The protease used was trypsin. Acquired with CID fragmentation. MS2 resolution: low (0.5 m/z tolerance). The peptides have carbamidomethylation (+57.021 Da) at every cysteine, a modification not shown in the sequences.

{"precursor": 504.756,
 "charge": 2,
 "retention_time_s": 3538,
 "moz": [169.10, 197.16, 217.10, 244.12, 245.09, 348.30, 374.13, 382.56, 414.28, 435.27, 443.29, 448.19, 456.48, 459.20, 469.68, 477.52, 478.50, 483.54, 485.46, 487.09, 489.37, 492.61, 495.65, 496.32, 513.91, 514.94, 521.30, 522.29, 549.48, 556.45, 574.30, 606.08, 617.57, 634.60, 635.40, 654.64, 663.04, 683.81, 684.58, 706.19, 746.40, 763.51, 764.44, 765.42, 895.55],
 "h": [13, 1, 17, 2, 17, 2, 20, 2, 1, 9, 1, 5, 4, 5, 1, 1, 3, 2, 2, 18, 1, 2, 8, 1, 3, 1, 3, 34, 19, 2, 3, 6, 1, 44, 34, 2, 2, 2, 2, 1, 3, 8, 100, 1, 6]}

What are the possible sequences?
#1 LMEISSYR[Label:13C(6)15N(4)] | very high, 99%

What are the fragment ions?
a2 217.10
b2 245.09
y2 348.30
b3 374.13
y3 435.27
y7(2+) 448.19
b4 487.09
parent-H2O(2+) 495.65
y4 522.29
b5 574.30
y5 635.40
y6-H2O 746.40
y6 764.44
y6 13C 765.42
y7 895.55